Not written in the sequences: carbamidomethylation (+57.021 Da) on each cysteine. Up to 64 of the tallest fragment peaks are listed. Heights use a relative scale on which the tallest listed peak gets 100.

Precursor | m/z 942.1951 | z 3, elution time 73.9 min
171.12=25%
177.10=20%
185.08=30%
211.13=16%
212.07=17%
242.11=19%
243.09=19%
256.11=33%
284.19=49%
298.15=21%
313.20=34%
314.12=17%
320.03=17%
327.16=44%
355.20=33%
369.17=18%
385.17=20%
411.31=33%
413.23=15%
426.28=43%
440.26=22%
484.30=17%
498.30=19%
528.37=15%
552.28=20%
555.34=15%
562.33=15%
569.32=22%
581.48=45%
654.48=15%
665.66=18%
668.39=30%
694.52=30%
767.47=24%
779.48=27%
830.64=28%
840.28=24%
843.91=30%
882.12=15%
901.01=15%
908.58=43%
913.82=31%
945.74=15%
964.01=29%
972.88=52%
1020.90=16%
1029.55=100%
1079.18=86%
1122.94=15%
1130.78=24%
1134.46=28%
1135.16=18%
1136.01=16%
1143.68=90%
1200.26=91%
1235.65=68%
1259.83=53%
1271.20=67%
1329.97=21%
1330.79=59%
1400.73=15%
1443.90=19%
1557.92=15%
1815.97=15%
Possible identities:
1. VAIAALEVLEEENLAENADK[Label:13C(6)15N(2)]LGIILR[Label:13C(6)15N(4)] [confident]
Mods: a heavy SILAC label on K20 and a heavy SILAC label on R26 | Molecular formula: C112[13C]12H212N26[15N]6O41 | Mass error: -2.7 ppm | Cleavages seen: 22 of 25 | Observed mass: 2823.563 Da
Peak assignments: y1 = 185.08, y2 = 298.15, y3 = 411.31, y5 = 581.48, y6 = 694.52, y7 = 830.64, y8 = 945.74, y10 = 1130.78, y11 = 1259.83, y12 = 1330.79, y13 = 1443.90, y14 = 1557.92, y14^2+ = 779.48, y15^2+ = 843.91, y16 = 1815.97, y16^2+ = 908.58, y17^2+ = 972.88, y18^2+ = 1029.55, y19^2+ = 1079.18, y20^2+ = 1143.68, y21^2+ = 1200.26, y22^2+ = 1235.65, y23^2+ = 1271.20, b2 = 171.12, b3 = 284.19, b4 = 355.20, b5 = 426.28, b7 = 668.39, b8 = 767.47, b21^2+ = 1122.94, y17-H2O^2+ = 964.01, a3 = 256.11

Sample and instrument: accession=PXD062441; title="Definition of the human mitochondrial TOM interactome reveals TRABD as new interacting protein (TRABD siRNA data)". Organism: Homo sapiens. The sample was digested using trypsin. The mass spectrometer used was Orbitrap Ascend, with HCD as the fragmentation method. The fragment scans are low resolution (about ±0.5 m/z).